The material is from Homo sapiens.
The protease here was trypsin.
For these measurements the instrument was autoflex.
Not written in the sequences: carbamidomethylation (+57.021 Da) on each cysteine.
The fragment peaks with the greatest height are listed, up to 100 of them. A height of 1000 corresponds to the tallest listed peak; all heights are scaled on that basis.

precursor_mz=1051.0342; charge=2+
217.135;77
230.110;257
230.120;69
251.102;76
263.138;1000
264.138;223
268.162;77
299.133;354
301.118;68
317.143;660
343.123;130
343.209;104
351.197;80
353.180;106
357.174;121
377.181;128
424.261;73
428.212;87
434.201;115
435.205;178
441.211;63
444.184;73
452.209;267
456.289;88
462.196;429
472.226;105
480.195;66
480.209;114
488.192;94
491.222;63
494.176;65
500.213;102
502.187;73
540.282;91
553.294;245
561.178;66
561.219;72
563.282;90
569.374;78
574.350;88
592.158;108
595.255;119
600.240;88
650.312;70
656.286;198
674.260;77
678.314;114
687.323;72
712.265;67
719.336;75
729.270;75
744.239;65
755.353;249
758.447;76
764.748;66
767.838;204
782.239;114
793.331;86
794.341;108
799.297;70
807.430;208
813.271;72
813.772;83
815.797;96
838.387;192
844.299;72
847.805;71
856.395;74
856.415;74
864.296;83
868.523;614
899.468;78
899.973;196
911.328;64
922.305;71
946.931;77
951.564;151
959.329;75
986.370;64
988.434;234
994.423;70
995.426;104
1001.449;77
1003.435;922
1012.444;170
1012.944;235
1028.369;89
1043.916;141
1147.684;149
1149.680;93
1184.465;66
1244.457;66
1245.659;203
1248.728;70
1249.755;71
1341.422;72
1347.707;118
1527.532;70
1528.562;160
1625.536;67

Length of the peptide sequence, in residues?
The peptide has 20 residues.

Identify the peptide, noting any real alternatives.
SSEPSPAVTPVT[Phospho]PTTLIAPR
Confidence in the match: 99%

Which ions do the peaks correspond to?
343.21 = y3, 456.29 = y4, 488.19 = b5, 569.37 = y5, 574.35 = y11-H3PO4 2+, 656.29 = b7, 755.35 = b8, 758.45 = y15-H3PO4 2+, 807.43 = y15 2+, 838.39 = b9-H2O, 856.40 = b9, 868.52 = y8, 899.47 = y17 2+, 951.56 = y9-H3PO4, 1147.68 = y11-H3PO4, 1245.66 = y11, 1248.73 = y12-H3PO4